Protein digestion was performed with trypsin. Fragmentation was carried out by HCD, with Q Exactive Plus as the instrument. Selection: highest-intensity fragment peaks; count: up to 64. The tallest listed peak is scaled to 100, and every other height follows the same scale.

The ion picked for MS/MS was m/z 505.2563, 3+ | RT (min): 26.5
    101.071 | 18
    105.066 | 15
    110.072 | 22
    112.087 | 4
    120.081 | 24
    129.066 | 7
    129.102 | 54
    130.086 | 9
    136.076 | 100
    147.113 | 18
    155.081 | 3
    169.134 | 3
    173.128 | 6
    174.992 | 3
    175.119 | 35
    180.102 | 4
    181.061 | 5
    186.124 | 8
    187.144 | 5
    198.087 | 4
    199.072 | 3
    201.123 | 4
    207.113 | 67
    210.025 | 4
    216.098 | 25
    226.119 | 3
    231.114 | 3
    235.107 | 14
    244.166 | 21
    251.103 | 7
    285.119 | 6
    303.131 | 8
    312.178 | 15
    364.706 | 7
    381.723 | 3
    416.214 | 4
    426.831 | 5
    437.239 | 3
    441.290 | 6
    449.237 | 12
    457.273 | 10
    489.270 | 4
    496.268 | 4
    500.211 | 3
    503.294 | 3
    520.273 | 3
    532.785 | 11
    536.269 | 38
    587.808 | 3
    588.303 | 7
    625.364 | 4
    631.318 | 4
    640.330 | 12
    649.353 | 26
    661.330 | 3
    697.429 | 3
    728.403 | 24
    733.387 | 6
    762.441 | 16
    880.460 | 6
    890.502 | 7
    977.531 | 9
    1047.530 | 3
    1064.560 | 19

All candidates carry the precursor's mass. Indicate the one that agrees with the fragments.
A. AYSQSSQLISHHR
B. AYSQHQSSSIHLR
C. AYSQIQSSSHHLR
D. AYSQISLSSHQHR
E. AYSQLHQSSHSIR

A, sequence AYSQSSQLISHHR. Matched fragment ions of the b and y series: 14 for A, 5 for B, 6 for C, 6 for D and 5 for E.

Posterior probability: 99%
Peak assignments:
ion	m/z
imm(Y)	136.076
a2	207.113
y4	536.269
y1	175.119
y5	649.353
int. SQ	216.098
imm(H)	110.072
y9	1064.560
imm(Q)	101.071
y6	762.441
y2	312.178
b2	235.107
y3	449.237
y11 2+	640.330
y9 2+	532.785
y8	977.531
int. SQS	303.131
y10-NH3 2+	588.303
int. YS	251.103
y7	890.502
int. SQS-H2O	285.119
int. IS-CO	173.128
int. SSQL	416.214
y11-H2O 2+	631.318
int. SQ-H2O	198.087
int. IS	201.123
imm(R-NH3)	112.087
y8 2+	489.270
y10-H2O 2+	587.808
y7-NH3 2+	437.239
y6 2+	381.723